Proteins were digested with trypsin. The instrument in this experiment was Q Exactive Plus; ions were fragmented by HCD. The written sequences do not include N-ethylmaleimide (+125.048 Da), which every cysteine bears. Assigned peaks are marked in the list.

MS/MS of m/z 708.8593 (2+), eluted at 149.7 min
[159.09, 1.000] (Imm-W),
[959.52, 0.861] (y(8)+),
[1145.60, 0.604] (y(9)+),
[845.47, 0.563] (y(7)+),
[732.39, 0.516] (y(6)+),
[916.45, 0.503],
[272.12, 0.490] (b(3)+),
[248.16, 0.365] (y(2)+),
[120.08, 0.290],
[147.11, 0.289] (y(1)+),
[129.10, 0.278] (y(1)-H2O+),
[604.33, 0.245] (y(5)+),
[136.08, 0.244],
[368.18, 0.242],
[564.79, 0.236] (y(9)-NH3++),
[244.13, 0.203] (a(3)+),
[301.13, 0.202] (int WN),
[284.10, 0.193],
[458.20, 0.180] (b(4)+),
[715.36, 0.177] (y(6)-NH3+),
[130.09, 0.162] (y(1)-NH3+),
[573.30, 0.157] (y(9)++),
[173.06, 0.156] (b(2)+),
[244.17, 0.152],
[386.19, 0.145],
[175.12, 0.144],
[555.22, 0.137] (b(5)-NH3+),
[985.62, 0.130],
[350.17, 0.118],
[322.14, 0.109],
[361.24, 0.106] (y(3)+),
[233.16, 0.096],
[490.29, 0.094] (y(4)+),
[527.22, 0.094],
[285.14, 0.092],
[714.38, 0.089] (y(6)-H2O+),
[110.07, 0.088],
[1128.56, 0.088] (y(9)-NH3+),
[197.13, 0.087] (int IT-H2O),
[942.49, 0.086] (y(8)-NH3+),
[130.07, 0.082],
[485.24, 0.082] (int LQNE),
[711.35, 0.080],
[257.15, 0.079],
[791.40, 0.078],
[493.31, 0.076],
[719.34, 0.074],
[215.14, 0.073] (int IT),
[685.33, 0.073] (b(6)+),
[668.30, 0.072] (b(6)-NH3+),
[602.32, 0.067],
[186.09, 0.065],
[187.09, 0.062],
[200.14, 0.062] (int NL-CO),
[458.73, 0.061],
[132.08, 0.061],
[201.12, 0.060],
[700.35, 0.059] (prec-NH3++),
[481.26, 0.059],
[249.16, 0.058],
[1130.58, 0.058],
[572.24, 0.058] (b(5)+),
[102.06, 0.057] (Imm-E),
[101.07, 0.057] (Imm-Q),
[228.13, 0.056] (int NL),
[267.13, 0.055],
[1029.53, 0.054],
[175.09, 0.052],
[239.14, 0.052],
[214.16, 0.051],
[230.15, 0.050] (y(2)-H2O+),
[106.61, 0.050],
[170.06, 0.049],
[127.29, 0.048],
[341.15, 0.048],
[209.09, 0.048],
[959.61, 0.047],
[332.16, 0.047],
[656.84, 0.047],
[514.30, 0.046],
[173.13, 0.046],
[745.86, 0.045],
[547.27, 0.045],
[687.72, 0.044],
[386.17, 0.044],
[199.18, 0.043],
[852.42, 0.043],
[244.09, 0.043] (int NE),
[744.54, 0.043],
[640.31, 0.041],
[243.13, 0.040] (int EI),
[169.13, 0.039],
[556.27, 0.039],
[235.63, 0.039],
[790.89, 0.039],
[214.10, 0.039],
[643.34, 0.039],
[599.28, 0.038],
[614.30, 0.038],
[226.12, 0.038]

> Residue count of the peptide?
Number of residues: 12.

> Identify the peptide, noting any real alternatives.
DGVWNLQNEITK
Estimated probability: 0.99

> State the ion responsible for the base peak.
The peak at m/z 159.09 comes from Imm-W, that is, the immonium ion of tryptophan.

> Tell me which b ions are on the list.
b2, b3, b4, b5 and b6.

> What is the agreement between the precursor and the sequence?
The deviation from the calculated m/z of 708.8595 is -0.3 ppm.